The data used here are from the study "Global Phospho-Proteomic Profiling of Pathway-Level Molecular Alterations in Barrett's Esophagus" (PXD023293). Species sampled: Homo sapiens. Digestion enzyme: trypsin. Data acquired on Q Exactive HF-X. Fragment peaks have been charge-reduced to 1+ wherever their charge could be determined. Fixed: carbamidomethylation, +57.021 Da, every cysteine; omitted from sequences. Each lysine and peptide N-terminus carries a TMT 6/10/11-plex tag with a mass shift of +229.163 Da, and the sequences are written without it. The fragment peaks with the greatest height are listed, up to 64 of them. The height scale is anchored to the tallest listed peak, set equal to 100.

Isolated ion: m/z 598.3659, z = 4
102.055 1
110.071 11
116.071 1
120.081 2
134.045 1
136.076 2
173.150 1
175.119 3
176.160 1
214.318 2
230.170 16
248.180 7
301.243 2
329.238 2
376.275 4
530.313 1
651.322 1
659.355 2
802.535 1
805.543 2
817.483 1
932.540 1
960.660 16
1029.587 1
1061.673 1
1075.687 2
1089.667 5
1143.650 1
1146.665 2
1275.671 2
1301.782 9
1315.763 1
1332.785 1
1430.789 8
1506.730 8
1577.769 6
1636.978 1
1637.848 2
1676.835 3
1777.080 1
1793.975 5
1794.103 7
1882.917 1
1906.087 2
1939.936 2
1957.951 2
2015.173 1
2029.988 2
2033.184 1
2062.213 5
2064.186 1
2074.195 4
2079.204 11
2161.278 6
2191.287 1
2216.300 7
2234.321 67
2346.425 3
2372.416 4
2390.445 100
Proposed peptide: VNSTTKPEDGGLKK
Assignment confidence: probable
Mods: only the fixed ones | Explained intensity: 48% | Bonds covered: 6 of 13 | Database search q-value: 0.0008 | Protein's organism: Homo sapiens | Neutral mass: 2389.434 Da | Residues the ladder does not order: N2-S3, T4-K6, P7-E8, G10-K13
Labelled peaks:
102.06,imm E
230.17,intact tag
301.24,a1
329.24,b1
376.28,y1
530.31,b3
960.66,y5
1061.67,a6
1075.69,y6
1089.67,b6
1301.78,y8
1315.76,b8
1430.79,b9
2015.17,b13
2062.21,y13
2390.45,parent